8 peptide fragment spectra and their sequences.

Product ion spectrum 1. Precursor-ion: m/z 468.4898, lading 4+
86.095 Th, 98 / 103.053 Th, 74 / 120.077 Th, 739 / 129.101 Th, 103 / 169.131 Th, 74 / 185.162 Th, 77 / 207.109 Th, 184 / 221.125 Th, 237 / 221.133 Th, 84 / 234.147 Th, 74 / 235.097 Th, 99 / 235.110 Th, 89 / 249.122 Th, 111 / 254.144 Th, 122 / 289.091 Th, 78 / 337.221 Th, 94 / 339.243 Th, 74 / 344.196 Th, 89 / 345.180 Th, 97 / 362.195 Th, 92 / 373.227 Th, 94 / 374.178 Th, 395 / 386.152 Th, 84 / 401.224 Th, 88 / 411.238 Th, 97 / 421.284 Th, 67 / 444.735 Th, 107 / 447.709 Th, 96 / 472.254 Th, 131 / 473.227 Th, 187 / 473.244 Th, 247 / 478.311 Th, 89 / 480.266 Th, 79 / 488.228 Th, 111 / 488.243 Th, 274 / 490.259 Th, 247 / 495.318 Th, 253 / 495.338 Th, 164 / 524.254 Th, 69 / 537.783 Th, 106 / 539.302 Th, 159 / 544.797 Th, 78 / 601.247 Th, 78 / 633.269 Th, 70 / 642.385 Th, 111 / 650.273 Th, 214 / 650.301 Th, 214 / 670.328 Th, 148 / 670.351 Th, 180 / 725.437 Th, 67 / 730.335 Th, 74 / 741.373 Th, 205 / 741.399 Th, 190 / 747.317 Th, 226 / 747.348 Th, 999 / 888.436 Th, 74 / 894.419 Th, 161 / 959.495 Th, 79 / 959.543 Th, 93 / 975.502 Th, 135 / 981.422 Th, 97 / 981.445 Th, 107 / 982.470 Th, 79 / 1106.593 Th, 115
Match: KLPVGFTFSFPC(cam)QQSK
Confidence in the match: firm, 99%
Cleavages seen: 9 of 15; Protein: Hexokinase-1 (HK1, P19367); Protein positions: 147-162; Taxon: Homo sapiens
Annotation: 86.095 -> imm. L/I, 234.147 -> y2, 339.243 -> b3, 344.196 -> y3-18, 345.180 -> y3-17, 374.178 -> y6(2+), 386.152 -> int. PC(cam)Q, 421.284 -> b4-17, 447.709 -> y7(2+), 472.254 -> y4-18, 473.227 -> y4-17, 478.311 -> b5-17, 480.266 -> b9-18(2+), 490.259 -> y4, 495.338 -> b5, 601.247 -> int. PC(cam)QQS, 633.269 -> y5-17, 642.385 -> b6, 650.301 -> y5, 725.437 -> b7-18, 747.348 -> y6, 894.419 -> y7, 959.543 -> b9-18, 981.445 -> y8, 1106.593 -> b10-18

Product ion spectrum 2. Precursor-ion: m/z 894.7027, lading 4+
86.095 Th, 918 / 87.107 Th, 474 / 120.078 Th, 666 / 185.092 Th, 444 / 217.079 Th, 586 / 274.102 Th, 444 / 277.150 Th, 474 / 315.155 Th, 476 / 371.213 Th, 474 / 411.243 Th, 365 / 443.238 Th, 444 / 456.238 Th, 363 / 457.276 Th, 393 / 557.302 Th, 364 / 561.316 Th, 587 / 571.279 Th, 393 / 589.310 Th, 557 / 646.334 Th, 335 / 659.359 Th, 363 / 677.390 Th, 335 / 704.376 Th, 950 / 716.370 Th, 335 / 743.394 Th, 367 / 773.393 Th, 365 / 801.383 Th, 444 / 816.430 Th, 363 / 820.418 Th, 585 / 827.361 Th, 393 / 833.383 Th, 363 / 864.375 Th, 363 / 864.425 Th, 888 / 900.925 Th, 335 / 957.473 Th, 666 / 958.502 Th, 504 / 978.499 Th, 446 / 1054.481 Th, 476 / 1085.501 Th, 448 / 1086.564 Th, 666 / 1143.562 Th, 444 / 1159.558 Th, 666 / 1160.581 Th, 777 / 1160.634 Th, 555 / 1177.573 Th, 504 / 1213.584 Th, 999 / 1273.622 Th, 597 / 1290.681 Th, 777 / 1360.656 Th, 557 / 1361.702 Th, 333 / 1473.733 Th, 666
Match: TRFEGLC(cam)LLSLLVGESPTELFQQHC(cam)VSWLR
Confidence in the match: good, 90%
Cleavages seen: 9 of 29; Protein: Proline-, glutamic acid- and leucine-rich protein 1 (PELP1, Q8IZL8); Protein positions: 104-133; Taxon: Homo sapiens
Annotation: 86.095 -> imm. L/I, 120.078 -> imm. F, 274.102 -> int. GES, 561.316 -> y4, 589.310 -> b10(2+), 704.376 -> b6, 820.418 -> y6, 957.473 -> y7, 978.499 -> b18-18(2+), 1143.562 -> y19(2+), 1160.581 -> b10-17, 1213.584 -> y9, 1290.681 -> b11, 1360.656 -> y10, 1473.733 -> y11

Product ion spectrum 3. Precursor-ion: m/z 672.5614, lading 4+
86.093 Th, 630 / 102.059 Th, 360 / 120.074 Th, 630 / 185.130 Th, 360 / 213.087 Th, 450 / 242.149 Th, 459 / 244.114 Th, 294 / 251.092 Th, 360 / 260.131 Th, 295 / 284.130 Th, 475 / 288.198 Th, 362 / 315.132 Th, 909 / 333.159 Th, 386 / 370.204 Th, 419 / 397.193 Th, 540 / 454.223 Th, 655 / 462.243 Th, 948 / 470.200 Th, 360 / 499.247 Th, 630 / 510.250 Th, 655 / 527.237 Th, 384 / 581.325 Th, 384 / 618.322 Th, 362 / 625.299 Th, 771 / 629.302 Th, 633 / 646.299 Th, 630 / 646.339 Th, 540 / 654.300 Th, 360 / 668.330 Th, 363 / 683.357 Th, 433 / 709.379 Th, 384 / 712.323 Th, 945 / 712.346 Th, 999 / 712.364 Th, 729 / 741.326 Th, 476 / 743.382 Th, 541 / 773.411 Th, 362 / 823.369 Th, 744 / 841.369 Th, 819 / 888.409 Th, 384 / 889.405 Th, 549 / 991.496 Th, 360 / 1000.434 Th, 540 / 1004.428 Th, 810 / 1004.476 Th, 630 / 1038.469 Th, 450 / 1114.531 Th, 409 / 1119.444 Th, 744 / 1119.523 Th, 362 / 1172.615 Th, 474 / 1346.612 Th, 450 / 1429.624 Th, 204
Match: GQELAFPLSPDWQVDYESYTWR
Confidence in the match: good, 90%
Cleavages seen: 10 of 21; Protein: Elongation factor 1-gamma (EEF1G, P26641); Protein positions: 379-400; Taxon: Homo sapiens
Annotation: 86.093 -> imm. L/I, 315.132 -> b3, 462.243 -> y3, 499.247 -> b5, 510.250 -> int. PLSPD, 625.299 -> y4, 629.302 -> b6-17, 712.346 -> y5, 743.382 -> b7, 823.369 -> y6-18, 841.369 -> y6, 1004.428 -> y7, 1119.444 -> y8, 1346.612 -> y10

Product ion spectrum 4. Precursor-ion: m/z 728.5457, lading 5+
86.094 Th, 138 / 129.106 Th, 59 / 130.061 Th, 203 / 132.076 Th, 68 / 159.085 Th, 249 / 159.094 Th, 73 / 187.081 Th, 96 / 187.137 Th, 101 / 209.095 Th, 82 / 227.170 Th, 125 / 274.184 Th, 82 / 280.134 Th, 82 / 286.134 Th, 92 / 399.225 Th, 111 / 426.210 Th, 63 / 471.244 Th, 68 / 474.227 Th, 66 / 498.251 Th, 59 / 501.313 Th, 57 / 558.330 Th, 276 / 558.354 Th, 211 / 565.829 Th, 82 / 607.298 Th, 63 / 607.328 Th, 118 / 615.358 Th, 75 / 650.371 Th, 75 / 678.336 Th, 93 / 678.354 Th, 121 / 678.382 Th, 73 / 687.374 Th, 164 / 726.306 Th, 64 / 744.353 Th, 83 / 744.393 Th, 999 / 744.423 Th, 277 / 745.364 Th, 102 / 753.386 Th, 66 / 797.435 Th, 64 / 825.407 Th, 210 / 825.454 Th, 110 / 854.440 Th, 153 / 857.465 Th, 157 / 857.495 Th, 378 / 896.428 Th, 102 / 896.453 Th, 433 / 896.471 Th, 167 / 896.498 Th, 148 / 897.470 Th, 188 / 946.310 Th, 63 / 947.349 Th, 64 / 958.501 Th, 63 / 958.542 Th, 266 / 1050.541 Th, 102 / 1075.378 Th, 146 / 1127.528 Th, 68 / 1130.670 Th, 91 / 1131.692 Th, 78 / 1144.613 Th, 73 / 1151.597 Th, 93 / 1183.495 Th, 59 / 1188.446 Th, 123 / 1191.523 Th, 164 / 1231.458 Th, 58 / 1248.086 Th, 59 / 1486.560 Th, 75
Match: DGLLAHAFAPGTGVGGDSHFDDDELWTLGEGQVVR
Confidence in the match: good, 90%
Cleavages seen: 15 of 34; Protein: 72 kDa type IV collagenase (MMP2, P08253); Protein positions: 188-222; Taxon: Homo sapiens
Annotation: 86.094 -> imm. L/I, 159.094 -> imm. W, 274.184 -> y2, 399.225 -> b4, 501.313 -> y4, 558.330 -> y5, 607.328 -> b6, 678.354 -> b7, 687.374 -> y6, 744.393 -> y7, 857.495 -> y8, 896.471 -> b9, 897.470 -> b9 M+1, 958.542 -> y9, 1050.541 -> b11, 1144.613 -> y10, 1151.597 -> b12, 1191.523 -> b24(2+)

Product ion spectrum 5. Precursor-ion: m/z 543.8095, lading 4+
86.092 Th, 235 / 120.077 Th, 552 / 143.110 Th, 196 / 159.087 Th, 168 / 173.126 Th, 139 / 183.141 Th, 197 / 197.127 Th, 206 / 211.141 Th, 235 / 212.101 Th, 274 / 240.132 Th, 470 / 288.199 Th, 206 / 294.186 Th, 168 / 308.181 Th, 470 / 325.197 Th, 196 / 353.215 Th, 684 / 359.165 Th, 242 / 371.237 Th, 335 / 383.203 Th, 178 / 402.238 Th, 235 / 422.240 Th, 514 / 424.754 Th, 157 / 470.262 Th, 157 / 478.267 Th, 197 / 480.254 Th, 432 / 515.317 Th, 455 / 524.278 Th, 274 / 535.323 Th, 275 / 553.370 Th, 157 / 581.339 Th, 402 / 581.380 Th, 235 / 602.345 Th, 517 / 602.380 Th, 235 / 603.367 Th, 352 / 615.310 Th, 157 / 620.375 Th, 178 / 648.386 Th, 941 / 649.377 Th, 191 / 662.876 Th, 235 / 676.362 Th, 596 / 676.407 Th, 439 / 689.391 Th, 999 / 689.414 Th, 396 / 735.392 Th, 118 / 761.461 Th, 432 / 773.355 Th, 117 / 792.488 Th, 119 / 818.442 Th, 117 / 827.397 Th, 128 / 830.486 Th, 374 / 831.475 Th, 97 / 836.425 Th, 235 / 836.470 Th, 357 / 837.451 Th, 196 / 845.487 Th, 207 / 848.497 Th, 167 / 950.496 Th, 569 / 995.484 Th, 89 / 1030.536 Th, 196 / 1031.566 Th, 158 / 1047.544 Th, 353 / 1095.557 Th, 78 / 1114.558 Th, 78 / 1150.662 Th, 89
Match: VAHILNISPPLNLNPVWFK
Confidence in the match: good, 90%
Cleavages seen: 5 of 18; Protein: Hydroxysteroid dehydrogenase-like protein 2 (HSDL2, Q6YN16); Protein positions: 145-163; Taxon: Homo sapiens
Annotation: 294.186 -> y2, 424.754 -> b8(2+), 480.254 -> y3, 648.386 -> b6, 662.876 -> y11(2+), 761.461 -> b7, 830.486 -> b8-18, 831.475 -> b8-17, 848.497 -> b8

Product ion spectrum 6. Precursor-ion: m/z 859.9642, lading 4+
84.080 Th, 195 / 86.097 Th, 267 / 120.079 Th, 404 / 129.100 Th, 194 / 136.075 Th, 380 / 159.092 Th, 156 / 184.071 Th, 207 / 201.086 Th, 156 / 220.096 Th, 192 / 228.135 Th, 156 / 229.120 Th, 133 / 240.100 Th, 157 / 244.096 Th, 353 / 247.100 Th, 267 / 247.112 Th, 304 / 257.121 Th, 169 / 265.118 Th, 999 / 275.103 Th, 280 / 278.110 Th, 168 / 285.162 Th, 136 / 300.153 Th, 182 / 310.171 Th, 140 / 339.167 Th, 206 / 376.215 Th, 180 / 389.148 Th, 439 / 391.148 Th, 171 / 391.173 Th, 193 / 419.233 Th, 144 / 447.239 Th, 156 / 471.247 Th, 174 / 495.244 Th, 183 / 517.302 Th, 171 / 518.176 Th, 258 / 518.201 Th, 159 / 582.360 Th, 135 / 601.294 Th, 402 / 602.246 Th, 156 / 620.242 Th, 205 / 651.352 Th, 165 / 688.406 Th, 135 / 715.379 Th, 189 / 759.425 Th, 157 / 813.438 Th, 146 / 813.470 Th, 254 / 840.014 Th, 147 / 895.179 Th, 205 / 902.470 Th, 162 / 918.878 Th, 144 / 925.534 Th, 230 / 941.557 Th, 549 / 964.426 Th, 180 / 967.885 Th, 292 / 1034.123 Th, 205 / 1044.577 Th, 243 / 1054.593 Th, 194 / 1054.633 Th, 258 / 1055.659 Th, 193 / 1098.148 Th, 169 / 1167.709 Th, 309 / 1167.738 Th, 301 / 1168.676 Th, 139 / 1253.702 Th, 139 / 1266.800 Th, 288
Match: EYNEFAEVFLKAFAVGVQQVLLKVLYQYK
Confidence in the match: good, 90%
Cleavages seen: 13 of 28; Protein: Importin-7 (IPO7, O95373); Protein positions: 284-312; Taxon: Homo sapiens
Annotation: 84.080 -> imm. K-17, 86.097 -> imm. L/I, 120.079 -> imm. F, 136.075 -> imm. Y, 201.086 -> int. AE, 228.135 -> int. VQ, 265.118 -> a2, 275.103 -> b2-18, 278.110 -> int. YN, 300.153 -> int. AEV, 310.171 -> y2, 389.148 -> b3-18, 601.294 -> y4, 813.438 -> y6, 840.014 -> y14(2+), 895.179 -> y23(3+), 918.878 -> y24(3+), 941.557 -> y7, 967.885 -> y25(3+), 1034.123 -> y18(2+), 1054.633 -> y8, 1098.148 -> y19(2+), 1167.709 -> y9, 1266.800 -> y10

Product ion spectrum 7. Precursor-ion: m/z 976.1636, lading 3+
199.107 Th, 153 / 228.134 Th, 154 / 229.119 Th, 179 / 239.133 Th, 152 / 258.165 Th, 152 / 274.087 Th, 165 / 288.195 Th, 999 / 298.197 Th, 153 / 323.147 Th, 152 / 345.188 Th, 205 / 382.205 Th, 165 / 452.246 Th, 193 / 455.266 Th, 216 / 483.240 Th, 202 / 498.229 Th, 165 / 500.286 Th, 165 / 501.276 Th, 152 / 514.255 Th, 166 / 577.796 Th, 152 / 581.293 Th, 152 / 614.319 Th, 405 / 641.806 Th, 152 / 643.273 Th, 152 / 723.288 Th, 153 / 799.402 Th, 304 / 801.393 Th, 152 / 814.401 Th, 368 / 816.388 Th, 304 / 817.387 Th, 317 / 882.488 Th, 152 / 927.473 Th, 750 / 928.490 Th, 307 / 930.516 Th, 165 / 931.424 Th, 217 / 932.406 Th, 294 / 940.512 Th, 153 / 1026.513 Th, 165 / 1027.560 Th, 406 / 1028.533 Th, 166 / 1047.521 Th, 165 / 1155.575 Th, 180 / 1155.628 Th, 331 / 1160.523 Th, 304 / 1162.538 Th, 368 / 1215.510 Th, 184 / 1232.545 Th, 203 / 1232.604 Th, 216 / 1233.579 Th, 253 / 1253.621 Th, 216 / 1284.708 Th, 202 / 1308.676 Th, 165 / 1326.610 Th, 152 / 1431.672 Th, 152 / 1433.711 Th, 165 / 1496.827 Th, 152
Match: KPTETQELVQQVLSLATQDSDNPDLR with an M+1 precursor
Confidence in the match: good, 90%
Cleavages seen: 9 of 25
Annotation: 455.266 -> int. VQQV, 500.286 -> y4, 577.796 -> b10(2+), 614.319 -> y5, 814.401 -> b7, 816.388 -> y7, 817.387 -> y7 M+1, 927.473 -> b8, 931.424 -> y8, 1160.523 -> y10, 1253.621 -> b23-17(2+), 1326.610 -> y12-18, 1431.672 -> y13

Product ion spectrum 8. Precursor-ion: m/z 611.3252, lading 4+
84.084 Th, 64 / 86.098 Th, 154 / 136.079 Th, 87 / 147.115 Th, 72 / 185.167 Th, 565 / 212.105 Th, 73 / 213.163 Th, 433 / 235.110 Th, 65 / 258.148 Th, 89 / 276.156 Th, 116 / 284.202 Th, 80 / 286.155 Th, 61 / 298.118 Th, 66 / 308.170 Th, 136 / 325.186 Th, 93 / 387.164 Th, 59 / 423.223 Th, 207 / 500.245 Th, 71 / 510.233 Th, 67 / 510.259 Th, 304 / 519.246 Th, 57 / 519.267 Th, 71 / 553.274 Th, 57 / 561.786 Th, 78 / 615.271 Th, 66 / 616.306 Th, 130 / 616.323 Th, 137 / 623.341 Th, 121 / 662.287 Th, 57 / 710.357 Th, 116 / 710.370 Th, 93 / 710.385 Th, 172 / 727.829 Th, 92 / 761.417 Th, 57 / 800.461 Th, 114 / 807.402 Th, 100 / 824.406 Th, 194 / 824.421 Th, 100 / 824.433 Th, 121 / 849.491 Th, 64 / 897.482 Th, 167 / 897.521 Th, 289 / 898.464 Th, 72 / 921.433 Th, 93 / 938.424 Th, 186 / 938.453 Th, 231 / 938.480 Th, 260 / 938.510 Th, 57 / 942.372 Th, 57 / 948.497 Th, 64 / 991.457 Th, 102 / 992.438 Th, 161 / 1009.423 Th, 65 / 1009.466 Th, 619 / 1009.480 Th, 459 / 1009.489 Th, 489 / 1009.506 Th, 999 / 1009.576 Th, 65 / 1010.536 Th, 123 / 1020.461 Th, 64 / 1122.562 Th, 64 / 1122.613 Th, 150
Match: EALNVINTHTKVLANNSLSFEK
Confidence in the match: firm, 99%
Cleavages seen: 11 of 21; Protein: Signal recognition particle subunit SRP72 (SRP72, O76094); Protein positions: 63-84; Taxon: Homo sapiens
Annotation: 86.098 -> imm. L/I, 147.115 -> y1, 258.148 -> y2-18, 276.156 -> y2, 387.164 -> int. ANNS, 423.223 -> y3, 510.259 -> y4, 553.274 -> y10-17(2+), 561.786 -> y10(2+), 623.341 -> y5, 710.370 -> y6, 710.385 -> y19(3+), 807.402 -> y7-17, 824.421 -> y7, 921.433 -> y8-17, 938.453 -> y8, 1009.489 -> y9, 1010.536 -> b19(2+), 1122.562 -> y10

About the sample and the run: Taxonomy: Homo sapiens. The proteins had been digested by trypsin. Instrument | TripleTOF 5600.